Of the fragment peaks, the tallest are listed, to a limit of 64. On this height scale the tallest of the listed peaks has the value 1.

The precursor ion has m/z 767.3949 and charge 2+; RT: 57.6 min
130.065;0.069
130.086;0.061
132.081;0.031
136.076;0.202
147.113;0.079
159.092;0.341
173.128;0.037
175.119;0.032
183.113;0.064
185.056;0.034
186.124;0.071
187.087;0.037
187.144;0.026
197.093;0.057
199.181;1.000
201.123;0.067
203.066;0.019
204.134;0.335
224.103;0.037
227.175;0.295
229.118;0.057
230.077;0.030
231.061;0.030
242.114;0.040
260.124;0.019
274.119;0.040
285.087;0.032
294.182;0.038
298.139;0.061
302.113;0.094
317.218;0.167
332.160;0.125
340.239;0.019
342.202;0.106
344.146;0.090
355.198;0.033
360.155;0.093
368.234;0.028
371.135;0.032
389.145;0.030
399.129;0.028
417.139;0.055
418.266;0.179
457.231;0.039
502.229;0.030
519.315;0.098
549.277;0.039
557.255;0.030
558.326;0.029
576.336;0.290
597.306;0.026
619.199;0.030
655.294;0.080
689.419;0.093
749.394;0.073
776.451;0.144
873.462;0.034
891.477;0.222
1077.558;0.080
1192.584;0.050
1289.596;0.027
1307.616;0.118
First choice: LLDN[+0.9840]WDSLGTTLGK
Match confidence: 0.99
Modifications: deamidation on N4; Monoisotopic mass: 1532.7722 Da; Precursor mass error: +2.0 ppm; Protein: Apolipoprotein A-I (APOA1, A0A9L0RR06); Residues whose order the peaks leave open: none
Ions assigned:
130.065;0.069 (n/a)
130.086;0.061 (y1-NH3)
132.081;0.031 (n/a)
136.076;0.202 (n/a)
147.113;0.079 (y1)
159.092;0.341 (immonium W)
173.128;0.037 (int SL-CO)
175.119;0.032 (n/a)
183.113;0.064 (int SL-H2O)
185.056;0.034 (int DS-H2O)
186.124;0.071 (y2-H2O)
187.087;0.037 (n/a)
187.144;0.026 (n/a)
197.093;0.057 (n/a)
199.181;1.000 (a2)
201.123;0.067 (int SL)
203.066;0.019 (int DS)
204.134;0.335 (y2)
224.103;0.037 (n/a)
227.175;0.295 (b2)
229.118;0.057 (int LD)
230.077;0.030 (n/a)
231.061;0.030 (int DN[+0.9840])
242.114;0.040 (int GTT-H2O)
260.124;0.019 (int GTT)
274.119;0.040 (int N[+0.9840]W-CO)
285.087;0.032 (n/a)
294.182;0.038 (n/a)
298.139;0.061 (n/a)
302.113;0.094 (int N[+0.9840]W)
317.218;0.167 (y3)
332.160;0.125 (n/a)
340.239;0.019 (n/a)
342.202;0.106 (b3)
344.146;0.090 (int LDN[+0.9840])
355.198;0.033 (n/a)
360.155;0.093 (n/a)
368.234;0.028 (n/a)
371.135;0.032 (int WDS-H2O)
389.145;0.030 (int WDS)
399.129;0.028 (n/a)
417.139;0.055 (int DN[+0.9840]W)
418.266;0.179 (y4)
457.231;0.039 (b4)
502.229;0.030 (int WDSL)
519.315;0.098 (y5)
549.277;0.039 (n/a)
557.255;0.030 (n/a)
558.326;0.029 (y6-H2O)
576.336;0.290 (y6)
597.306;0.026 (n/a)
619.199;0.030 (n/a)
655.294;0.080 (n/a)
689.419;0.093 (y7)
749.394;0.073 (n/a)
776.451;0.144 (y8)
873.462;0.034 (y9-H2O)
891.477;0.222 (y9)
1077.558;0.080 (y10)
1192.584;0.050 (y11)
1289.596;0.027 (y12-H2O)
1307.616;0.118 (y12)

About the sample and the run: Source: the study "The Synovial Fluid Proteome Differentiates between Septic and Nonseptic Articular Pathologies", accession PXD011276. Sample organism: Equus caballus. The sample: material: synovial fluid; health: osteoarthritis; extract: ProteoMiner low-abundance protein enrichment, on-bead tryptic digest. The peptides result from digestion with trypsin. These spectra were measured on Q Exactive.